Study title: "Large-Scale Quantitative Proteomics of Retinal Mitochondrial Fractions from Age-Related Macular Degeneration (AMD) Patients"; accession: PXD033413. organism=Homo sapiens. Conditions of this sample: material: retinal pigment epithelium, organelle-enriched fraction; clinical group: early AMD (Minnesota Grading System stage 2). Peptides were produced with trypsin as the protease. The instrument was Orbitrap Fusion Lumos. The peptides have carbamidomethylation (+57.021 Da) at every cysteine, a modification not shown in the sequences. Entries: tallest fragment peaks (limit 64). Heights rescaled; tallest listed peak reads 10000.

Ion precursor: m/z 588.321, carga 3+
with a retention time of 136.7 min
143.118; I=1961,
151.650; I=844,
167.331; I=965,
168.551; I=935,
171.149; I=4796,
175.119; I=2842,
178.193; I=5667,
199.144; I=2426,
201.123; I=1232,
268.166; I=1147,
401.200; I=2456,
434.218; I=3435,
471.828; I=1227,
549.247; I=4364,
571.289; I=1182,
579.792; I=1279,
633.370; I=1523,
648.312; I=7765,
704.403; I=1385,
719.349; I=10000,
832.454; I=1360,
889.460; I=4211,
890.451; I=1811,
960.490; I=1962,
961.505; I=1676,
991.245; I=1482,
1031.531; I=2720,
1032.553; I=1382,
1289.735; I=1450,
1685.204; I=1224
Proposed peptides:
* VVSLYAVAAGLAVDCVR (confident)
Molecular formula: C78H131N21O23S
Intensity explained: 63%
Bond coverage: 10 of 16
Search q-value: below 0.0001
Precursor neutral mass: 1761.941 Da
Peaks accounted for: 171.149 (a2); 175.119 (y1); 199.144 (b2); 201.123 (SL internal); 268.166 (b3-H2O); 434.218 (y3); 549.247 (y4); 648.312 (y5); 719.349 (y6); 832.454 (y16++); 889.460 (y8); 960.490 (y9); 1031.531 (y10)